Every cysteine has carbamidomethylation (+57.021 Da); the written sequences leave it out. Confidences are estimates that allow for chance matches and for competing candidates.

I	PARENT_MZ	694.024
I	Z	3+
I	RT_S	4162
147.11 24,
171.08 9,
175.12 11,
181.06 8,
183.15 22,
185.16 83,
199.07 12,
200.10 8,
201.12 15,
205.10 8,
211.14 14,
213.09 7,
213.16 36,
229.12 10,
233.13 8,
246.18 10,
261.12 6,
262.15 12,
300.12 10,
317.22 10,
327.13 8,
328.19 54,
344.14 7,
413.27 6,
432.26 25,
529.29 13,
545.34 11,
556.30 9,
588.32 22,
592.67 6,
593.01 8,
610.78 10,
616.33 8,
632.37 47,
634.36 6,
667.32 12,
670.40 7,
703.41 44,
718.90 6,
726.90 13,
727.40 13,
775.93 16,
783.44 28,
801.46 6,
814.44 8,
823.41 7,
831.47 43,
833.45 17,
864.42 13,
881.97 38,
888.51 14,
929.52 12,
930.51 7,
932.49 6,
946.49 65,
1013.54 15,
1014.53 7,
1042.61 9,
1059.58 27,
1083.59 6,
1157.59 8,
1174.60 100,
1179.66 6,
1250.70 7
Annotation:
* 147.11 = y1+ +K
* 246.18 = y2+ +V
* 317.22 = y3+ +A
* 801.46 = y7+
* 929.52 = y8+ +Q
* 1042.61 = y9+ +L
* 1179.66 = y10+ +H
* 1250.70 = y11+ +A
* 718.90 = y13++ +SV
* 775.93 = y14++ +N
* 833.45 = y15++ +D
* 881.97 = y16++ +P
* 588.32 = y16+++
* 932.49 = y17++ +T
* 413.27 = y4-NH3+
* 199.07 = b2-H2O+
* 300.12 = b3-H2O+
Candidate peptides: {"ESTPDNSVAHLQEELIAVK": "99%"}
Modifications: none
Formula: C89H146N24O33
Calculated mass: 2079.0484 Da
Matched intensity: 19%
Backbone bonds with an ion: 13 of 18
Measured neutral mass: 2079.050 Da
Order taken from the database: E1-S2, S7-V8, E13-I16
Another precursor seems to contribute: VIDLDQASLGLSR, 2+, precursor 693.88. Ions: y1+ 175.12, b2+ 213.16, y2+ 262.15, b3+ 328.19, y4+ 432.26, y5+ 545.34, b5+ 556.30, y6+ 632.37, y7+ 703.41, y8+ 831.47, y9+ 946.49, y10+ 1059.58, y11+ 1174.60

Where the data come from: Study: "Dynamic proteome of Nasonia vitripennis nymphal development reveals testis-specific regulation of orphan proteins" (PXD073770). Source species: Nasonia vitripennis. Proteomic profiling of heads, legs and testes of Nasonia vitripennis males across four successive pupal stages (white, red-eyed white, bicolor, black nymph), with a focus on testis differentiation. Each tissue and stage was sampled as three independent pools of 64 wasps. Proteins were subjected to digestion with trypsin. Measurements were performed with Q Exactive HF as the instrument.